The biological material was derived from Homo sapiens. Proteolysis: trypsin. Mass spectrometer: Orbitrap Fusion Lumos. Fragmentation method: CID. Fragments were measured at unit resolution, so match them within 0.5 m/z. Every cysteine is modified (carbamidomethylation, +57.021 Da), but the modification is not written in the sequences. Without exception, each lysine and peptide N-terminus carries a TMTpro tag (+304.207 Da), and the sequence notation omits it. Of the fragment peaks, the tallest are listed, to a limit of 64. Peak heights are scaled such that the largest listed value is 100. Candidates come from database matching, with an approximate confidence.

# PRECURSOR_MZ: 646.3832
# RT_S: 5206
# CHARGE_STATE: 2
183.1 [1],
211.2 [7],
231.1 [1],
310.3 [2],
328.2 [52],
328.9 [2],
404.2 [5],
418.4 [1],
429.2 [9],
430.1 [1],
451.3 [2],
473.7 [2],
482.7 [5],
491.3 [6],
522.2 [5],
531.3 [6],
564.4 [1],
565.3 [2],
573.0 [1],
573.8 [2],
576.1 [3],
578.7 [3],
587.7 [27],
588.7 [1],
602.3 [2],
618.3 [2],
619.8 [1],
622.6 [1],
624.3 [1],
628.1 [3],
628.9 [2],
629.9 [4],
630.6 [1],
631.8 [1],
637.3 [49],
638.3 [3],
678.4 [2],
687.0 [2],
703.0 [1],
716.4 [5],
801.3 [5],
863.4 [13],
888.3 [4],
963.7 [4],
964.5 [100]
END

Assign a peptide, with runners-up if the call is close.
{"VSPGAFTPLV": "very high"}

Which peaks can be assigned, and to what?
mz,ion
964.5,b7
328.2,y3
637.3,parent-H2O 2+
863.4,b6
429.2,y4
491.3,b2
716.4,b5
404.2,b1
801.3,y8
888.3,y9
430.1,y4 13C
231.1,y2

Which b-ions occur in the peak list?
b1, b2, b5, b6 and b7.

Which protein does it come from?
Decorin (DCN, P07585), residues 120 to 129.